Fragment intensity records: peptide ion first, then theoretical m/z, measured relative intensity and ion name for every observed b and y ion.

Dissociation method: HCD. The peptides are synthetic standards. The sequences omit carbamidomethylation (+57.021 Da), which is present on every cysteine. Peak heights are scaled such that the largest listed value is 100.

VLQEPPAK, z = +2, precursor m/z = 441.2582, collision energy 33
m=412.255;h=100 = y4
m=315.203;h=19 = y3
m=669.357;h=15 = y6
m=147.113;h=10 = y1
m=541.298;h=10 = y5
m=213.160;h=9 = b2
m=782.441;h=9 = y7
m=218.150;h=3 = y2
m=206.631;h=2 = y4++
m=341.218;h=2 = b3
m=391.724;h=2 = y7++

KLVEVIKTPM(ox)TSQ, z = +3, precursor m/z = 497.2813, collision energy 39
m=147.076;h=100 = y1
m=569.366;h=31 = b5
m=234.108;h=26 = y2
m=470.297;h=25 = b4
m=341.255;h=21 = b3
m=456.300;h=21 = b8++
m=242.186;h=20 = b2
m=682.450;h=14 = b6
m=504.826;h=7 = b9++
m=578.344;h=3 = b10++
m=810.545;h=3 = b7
m=911.592;h=3 = b8
m=335.156;h=2 = y3
m=575.295;h=2 = y10++
m=579.244;h=2 = y5
m=235.652;h=1 = b4++
m=808.387;h=1 = y7

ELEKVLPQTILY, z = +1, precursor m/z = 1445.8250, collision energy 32
m=712.424;h=100 = b6
m=734.408;h=87 = y6
m=599.340;h=66 = b5
m=500.271;h=22 = b4
m=847.492;h=20 = y7
m=1151.667;h=17 = b10
m=372.177;h=15 = b3
m=1038.583;h=14 = b9
m=1264.751;h=14 = b11
m=937.535;h=10 = b8
m=809.477;h=6 = b7
m=243.134;h=5 = b2
m=509.297;h=5 = y4
m=295.165;h=4 = y2

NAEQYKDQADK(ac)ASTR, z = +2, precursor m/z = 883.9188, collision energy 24
m=1033.491;h=100 = y9
m=791.379;h=88 = y13++
m=1161.586;h=85 = y10
m=604.341;h=73 = y5
m=1163.496;h=58 = b10
m=918.464;h=50 = y8
m=606.252;h=49 = b5
m=726.857;h=46 = y12++
m=1324.649;h=42 = y11
m=443.188;h=39 = b4
m=186.087;h=38 = b2
m=363.199;h=29 = y3
m=849.374;h=29 = b7
m=719.368;h=19 = y6
m=826.897;h=17 = y14++
m=315.130;h=14 = b3
m=790.405;h=14 = y7
m=1404.639;h=13 = b12
m=434.236;h=11 = y4
m=1452.708;h=11 = y12
m=662.828;h=10 = y11++

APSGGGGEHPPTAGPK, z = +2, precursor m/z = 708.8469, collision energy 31
m=667.377;h=100 = y7
m=673.328;h=85 = y15++
m=750.317;h=39 = b9
m=624.802;h=30 = y14++
m=1248.597;h=30 = y14
m=581.286;h=21 = y13++
m=804.436;h=20 = y8
m=1161.565;h=12 = y13
m=169.097;h=11 = b2
m=244.166;h=11 = y2
m=301.187;h=11 = y3
m=570.325;h=10 = y6
m=613.258;h=10 = b8
m=990.500;h=8 = y10
m=1047.522;h=7 = y11
m=372.224;h=6 = y4
m=552.775;h=6 = y12++
m=1104.543;h=6 = y12
m=1116.507;h=5 = b13
m=1173.528;h=5 = b14
m=256.129;h=4 = b3
m=524.265;h=4 = y11++
m=847.369;h=4 = b10
m=313.151;h=3 = b4
m=370.172;h=3 = b5
m=484.215;h=3 = b7
m=495.754;h=3 = y10++
m=933.479;h=3 = y9
m=1045.470;h=3 = b12
m=147.113;h=2 = y1
m=587.268;h=2 = b14++

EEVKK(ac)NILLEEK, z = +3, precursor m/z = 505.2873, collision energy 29
m=631.366;h=100 = y5
m=518.282;h=97 = y4
m=276.155;h=31 = y2
m=578.850;h=26 = y9++
m=628.385;h=25 = y10++
m=405.198;h=18 = y3
m=259.092;h=9 = b2
m=744.450;h=9 = y6
m=147.113;h=8 = y1
m=770.404;h=7 = b6
m=316.187;h=6 = y5++
m=1028.599;h=6 = y8
m=858.493;h=5 = y7
m=259.645;h=4 = y4++
m=883.488;h=4 = b7
m=358.161;h=2 = b3
m=442.248;h=2 = b7++
m=692.906;h=2 = y11++

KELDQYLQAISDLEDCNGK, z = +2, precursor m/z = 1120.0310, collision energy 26
m=1037.420;h=100 = y9
m=1221.542;h=74 = y11
m=1202.642;h=73 = b10
m=1089.557;h=45 = b9
m=1150.505;h=43 = y10
m=486.256;h=39 = b4
m=1018.520;h=39 = b8
m=890.462;h=38 = b7
m=478.208;h=36 = y4
m=777.378;h=36 = b6
m=1349.600;h=36 = y12
m=593.235;h=28 = y5
m=1462.684;h=28 = y13
m=835.361;h=26 = y7
m=1761.854;h=23 = b15
m=1404.701;h=20 = b12
m=1753.806;h=19 = y15
m=722.277;h=16 = y6
m=1046.978;h=16 = b18++
m=1646.827;h=16 = b14
m=950.388;h=14 = y8
m=1055.984;h=12 = y18++
m=1625.748;h=12 = y14
m=1289.674;h=11 = b11

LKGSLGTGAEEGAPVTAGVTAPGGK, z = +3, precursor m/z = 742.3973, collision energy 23
m=527.798;h=100 = y12++
m=686.383;h=57 = y8
m=1171.595;h=52 = b13
m=858.468;h=43 = y10
m=1054.589;h=42 = y12
m=757.420;h=26 = y9
m=358.208;h=25 = y4
m=530.293;h=21 = y6
m=429.246;h=10 = y5
m=629.362;h=10 = y7
m=586.301;h=9 = b13++
m=684.362;h=9 = b15++
m=734.886;h=9 = b16++
m=550.783;h=8 = b12++
m=957.536;h=7 = y11
m=770.404;h=6 = b17++
m=563.317;h=5 = y13++
m=634.828;h=5 = b14++
m=798.915;h=5 = b18++
m=1043.537;h=5 = b11
m=429.738;h=4 = y10++
m=1100.558;h=4 = b12
m=1367.717;h=4 = b15
m=499.324;h=3 = b5
m=657.393;h=3 = b7
m=785.452;h=3 = b9
m=848.449;h=3 = b19++
m=914.494;h=3 = b10
m=242.186;h=2 = b2
m=386.240;h=2 = b4
m=720.870;h=2 = y16++
m=898.973;h=2 = b20++
m=1182.648;h=2 = y14
m=457.751;h=1 = b10++
m=522.272;h=1 = b11++